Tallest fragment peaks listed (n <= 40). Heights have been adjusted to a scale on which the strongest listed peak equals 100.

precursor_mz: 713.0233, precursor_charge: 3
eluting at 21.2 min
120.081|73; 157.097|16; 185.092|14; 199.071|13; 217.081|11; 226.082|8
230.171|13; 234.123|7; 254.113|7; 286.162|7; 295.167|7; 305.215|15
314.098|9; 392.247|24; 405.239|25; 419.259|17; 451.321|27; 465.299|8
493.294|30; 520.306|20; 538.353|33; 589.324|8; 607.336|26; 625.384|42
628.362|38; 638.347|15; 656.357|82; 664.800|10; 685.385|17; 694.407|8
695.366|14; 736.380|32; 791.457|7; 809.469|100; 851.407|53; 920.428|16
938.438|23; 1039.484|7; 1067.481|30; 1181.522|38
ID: [TMTpro]-NTSEDSENFPSSSK[TMTpro] (confident, 99%)
Chemical formula: C77[13C]14H143N19[15N]4O35 | Calculated monoisotopic mass: 2136.0468 Da | Precursor mass error: +0.6 ppm | Share of listed intensity explained: 69% | Backbone bonds with an ion: 12 of 13 | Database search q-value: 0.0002 | Neutral mass: 2136.048 Da
Assignments:
- y_1, 451.321
- y_2, 538.353
- y_3, 625.384
- y_5, 809.469
- y_5^2, 405.239
- b_1, 419.259
- b_2, 520.306
- b_3, 607.336
- b_4, 736.380
- b_5, 851.407
- b_6, 938.438
- b_7, 1067.481
- b_8, 1181.522
- y_4-H2O, 694.407
- y_5-H2O, 791.457
- b_3-H2O, 589.324
- b_6-H2O, 920.428
- a_7, 1039.484
- internal-PS-CO, 157.097
- internal-PS, 185.092
- internal-SE-H2O, 199.071
- internal-SE, 217.081
- immonium F, 120.081
- whole tag, 305.215

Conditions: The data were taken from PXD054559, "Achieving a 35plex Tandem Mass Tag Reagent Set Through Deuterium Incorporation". Species of origin: Homo sapiens. Digestion was done with trypsin. Fragmentation by HCD.